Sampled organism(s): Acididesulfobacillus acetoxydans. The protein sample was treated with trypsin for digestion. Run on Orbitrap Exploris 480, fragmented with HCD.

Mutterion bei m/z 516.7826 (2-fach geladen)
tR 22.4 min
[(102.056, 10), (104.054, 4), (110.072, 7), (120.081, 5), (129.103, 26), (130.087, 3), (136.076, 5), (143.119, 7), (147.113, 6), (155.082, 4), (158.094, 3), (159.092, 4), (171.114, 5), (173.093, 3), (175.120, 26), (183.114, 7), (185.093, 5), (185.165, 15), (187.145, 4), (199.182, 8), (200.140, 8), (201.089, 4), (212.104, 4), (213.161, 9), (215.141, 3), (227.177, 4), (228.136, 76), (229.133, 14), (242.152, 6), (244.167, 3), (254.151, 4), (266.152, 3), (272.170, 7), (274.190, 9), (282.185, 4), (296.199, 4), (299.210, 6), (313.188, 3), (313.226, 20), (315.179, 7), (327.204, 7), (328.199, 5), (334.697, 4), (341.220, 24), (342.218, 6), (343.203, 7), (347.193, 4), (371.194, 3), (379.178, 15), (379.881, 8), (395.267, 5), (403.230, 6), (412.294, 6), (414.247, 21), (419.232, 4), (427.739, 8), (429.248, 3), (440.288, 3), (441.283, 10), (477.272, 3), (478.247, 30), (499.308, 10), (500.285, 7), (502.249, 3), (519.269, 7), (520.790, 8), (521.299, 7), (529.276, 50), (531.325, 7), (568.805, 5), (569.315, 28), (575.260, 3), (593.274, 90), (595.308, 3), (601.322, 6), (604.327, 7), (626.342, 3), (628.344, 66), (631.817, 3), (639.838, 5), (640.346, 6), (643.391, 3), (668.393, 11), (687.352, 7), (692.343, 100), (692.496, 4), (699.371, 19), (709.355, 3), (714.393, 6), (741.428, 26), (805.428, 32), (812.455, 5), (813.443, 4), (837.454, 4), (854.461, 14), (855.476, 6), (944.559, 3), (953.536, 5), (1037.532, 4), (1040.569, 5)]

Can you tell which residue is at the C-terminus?
R, that is, arginine.

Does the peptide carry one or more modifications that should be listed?
Yes. To report: oxidation on M9.

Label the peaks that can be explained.
692.343 y6+ | 593.274 y5+ | 228.136 b3+ | 628.344 y6-CH4SO+ | 529.276 y5-CH4SO+ | 805.428 y7+ | 478.247 y4+ | 175.120 y1+ | 741.428 y7-CH4SO+ | 341.220 b4+ | 414.247 y4-CH4SO+ | 313.226 a4+ | 379.178 y3+ | 200.140 a3+ | 315.179 y3-CH4SO+ | 412.294 a5+ | 104.054 imm. M | 575.260 y5-H2O+ | 371.194 int VDVG | 440.288 b5+ | 158.094 y1-NH3+

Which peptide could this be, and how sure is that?
GGLLVDVGM[Oxidation]R (0.99)
Likely interfering peptide: KAAGLEELNPSVWHKEVR (4+, m/z 516.53): 274.190 y2+ | 328.199 b4+ | 403.230 y3+ | 441.283 b5+ | 531.325 y4+ | 699.371 b7+ | 812.455 b8+ | 953.536 y7+ | 1040.569 y8+